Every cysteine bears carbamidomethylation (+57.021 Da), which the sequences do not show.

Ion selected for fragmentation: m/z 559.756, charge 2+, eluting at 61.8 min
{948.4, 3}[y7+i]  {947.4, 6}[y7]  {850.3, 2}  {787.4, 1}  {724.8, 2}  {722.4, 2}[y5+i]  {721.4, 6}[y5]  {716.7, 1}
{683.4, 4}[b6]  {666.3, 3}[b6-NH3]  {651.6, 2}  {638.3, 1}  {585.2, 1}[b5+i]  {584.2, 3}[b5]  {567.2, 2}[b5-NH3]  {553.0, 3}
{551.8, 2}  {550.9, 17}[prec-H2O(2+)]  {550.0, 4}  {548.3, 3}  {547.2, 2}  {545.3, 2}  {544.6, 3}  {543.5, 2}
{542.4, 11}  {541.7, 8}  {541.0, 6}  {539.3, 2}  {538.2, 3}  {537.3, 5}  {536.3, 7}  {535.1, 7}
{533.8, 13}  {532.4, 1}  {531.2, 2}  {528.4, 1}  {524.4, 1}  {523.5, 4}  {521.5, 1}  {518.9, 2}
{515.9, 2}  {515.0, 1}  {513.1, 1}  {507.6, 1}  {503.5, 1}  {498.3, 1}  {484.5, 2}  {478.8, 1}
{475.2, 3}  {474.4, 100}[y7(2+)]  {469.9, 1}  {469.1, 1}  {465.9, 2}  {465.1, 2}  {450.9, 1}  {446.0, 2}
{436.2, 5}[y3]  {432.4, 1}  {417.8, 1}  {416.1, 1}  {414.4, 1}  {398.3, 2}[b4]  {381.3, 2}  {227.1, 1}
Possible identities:
- GNPEWVCTR (99%)
PTMs: only the fixed ones
Formula: C47H71N15O15S
Share of listed intensity explained: 53%
Bonds covered: 4 of 8
Protein: Semaphorin-4A (Sema4a, Q62178)
Observed mass: 1117.497 Da
Residues whose order the peaks leave open: G1-N2, P3-E4, C7-R9

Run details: Taxonomy: Mus musculus. Sample conditions: material: brain HA immunoprecipitate, HA-MOP gel band; genotype: HA-MOP knock-in (HA-tagged Oprm1); treatment: etonitazene; dose: 30 µg/kg i.p; time: 30 min; extract: anti-HA immunoprecipitation, in-gel tryptic digest. The proteins were cleaved with trypsin. The instrument was LTQ Orbitrap Velos, and the fragmentation method was CID. Fragment tolerance: 0.5 m/z.